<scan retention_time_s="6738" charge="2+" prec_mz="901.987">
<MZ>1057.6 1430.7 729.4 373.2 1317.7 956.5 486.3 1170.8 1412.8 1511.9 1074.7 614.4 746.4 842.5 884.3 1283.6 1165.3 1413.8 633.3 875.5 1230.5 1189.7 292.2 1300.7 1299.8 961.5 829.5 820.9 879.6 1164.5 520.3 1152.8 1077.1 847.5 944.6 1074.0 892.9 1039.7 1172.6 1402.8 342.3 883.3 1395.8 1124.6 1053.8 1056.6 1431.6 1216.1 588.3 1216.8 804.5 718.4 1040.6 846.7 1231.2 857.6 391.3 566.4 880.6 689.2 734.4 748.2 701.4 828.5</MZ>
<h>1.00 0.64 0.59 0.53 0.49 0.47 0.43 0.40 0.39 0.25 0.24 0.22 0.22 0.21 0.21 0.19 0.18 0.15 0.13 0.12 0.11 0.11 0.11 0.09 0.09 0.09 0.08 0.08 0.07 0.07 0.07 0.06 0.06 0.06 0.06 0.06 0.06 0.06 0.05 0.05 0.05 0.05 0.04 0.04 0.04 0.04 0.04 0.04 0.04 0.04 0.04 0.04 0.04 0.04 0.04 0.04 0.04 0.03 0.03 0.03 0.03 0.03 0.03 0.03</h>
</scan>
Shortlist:
1. YQVELLTNLDQLPTR	0.99
Modified residues: none
Elemental formula: C80H131N21O26
Theoretical neutral mass: 1801.9574 Da
Share of listed intensity explained: 82%
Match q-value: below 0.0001
From protein: Uncharacterized protein (NWMN_0347, A0A0H3K6W6)
Location: 207-221
Taxon: Staphylococcus aureus
Neutral mass: 1801.959 Da
Order taken from the database: Y1-Q2, P13-R15
Annotated peaks: 292.2 [b_2]; 373.2 [y_3]; 391.3 [b_3]; 486.3 [y_4]; 520.3 [b_4]; 614.4 [y_5]; 633.3 [b_5]; 718.4 [a_6]; 729.4 [y_6 or b_6-17]; 746.4 [b_6]; 829.5 [b_7-18]; 842.5 [y_7]; 847.5 [b_7]; 944.6 [b_8-17]; 956.5 [y_8]; 961.5 [b_8]; 1039.7 [y_9-18]; 1056.6 [b_9-18]; 1057.6 [y_9]; 1074.7 [b_9]; 1152.8 [y_10-18]; 1170.8 [y_10]; 1172.6 [b_10-17]; 1189.7 [b_10]; 1283.6 [y_11]; 1299.8 [b_11-18]; 1300.7 [b_11-17]; 1317.7 [b_11]; 1395.8 [y_12-17]; 1402.8 [a_12]; 1412.8 [y_12]; 1413.8 [y_12 isotope]; 1430.7 [b_12]; 1431.6 [b_12 isotope]; 1511.9 [y_13]

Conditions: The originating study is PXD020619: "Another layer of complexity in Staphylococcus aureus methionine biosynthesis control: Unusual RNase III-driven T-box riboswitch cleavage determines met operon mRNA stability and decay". The sample originates from Staphylococcus aureus subsp. aureus str. Newman. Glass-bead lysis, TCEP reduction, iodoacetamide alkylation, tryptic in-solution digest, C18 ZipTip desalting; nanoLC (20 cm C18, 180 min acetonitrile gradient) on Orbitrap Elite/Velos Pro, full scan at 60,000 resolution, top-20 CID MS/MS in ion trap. Experimental condition: strain: Newman; material: cells; medium: chemically defined medium without methionine; treatment: methionine addition after methionine deprivation; dose: 10 mM methionine; time: 60 min after methionine addition; method: Orbitrap Elite, label-free. Digest: trypsin. MS2 fragmentation method: CID. Fragment tolerance: 0.5 m/z.